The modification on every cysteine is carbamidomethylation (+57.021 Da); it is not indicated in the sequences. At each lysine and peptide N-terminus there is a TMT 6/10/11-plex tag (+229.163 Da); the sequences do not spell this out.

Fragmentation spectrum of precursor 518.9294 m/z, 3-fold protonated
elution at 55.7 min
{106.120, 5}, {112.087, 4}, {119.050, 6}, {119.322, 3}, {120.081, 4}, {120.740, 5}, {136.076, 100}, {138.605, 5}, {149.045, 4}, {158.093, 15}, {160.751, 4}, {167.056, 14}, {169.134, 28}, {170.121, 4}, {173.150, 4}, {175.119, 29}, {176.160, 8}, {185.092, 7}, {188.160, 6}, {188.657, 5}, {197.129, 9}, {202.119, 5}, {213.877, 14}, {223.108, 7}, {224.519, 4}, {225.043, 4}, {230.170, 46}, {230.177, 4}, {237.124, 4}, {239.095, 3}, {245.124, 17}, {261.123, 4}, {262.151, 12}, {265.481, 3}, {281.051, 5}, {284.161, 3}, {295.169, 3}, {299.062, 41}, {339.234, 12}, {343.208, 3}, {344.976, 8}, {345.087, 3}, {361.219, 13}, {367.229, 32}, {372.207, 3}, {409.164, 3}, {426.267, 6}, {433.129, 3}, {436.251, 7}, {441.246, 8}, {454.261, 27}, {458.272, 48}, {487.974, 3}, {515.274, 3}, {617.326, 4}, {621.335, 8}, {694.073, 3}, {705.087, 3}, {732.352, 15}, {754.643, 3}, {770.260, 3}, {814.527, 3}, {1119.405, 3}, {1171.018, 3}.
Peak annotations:
175.12	y1
262.15	y2
361.22	y3
458.27	y4
621.34	y5
367.23	b1
454.26	b2
617.33	b3
732.35	b4
158.09	y1-NH3
245.12	y2-NH3
343.21	y3-H2O
441.25	y4-NH3
436.25	b2-H2O
339.23	a1
426.27	a2
169.13	internal PV-CO
197.13	internal PV
261.12	internal YP
284.16	internal PVS
112.09	imm R-NH3
136.08	imm Y
230.17	tag ion
Rank 1: HSYDTTYPVSR
Chance of being right: 99%
Molecular formula: C66[13C]4H104N17[15N]O22
Error: -0.9 ppm
Intensity explained: 67%
Cleavages seen: 9 of 10
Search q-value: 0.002
Source protein: Proteasome subunit alpha type-1 (Prosalpha6, P12881)
Residues: 97-107
Protein's organism: Drosophila melanogaster
Neutral mass: 1553.766 Da

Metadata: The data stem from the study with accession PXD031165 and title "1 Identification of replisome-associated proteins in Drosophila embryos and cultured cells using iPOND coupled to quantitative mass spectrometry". The sample is from Drosophila melanogaster. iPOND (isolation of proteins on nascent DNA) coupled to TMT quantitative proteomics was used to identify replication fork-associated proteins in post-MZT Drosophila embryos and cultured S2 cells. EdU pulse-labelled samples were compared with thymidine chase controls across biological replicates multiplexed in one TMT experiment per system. Sample details: material: whole embryos; time: 3-5 h after egg laying (post-MZT); extract: iPOND streptavidin pull-down of EdU-labelled nascent chromatin; multiplexed conditions: EdU pulse and thymidine chase replicates. Protease: trypsin. Fragment ions were generated by HCD.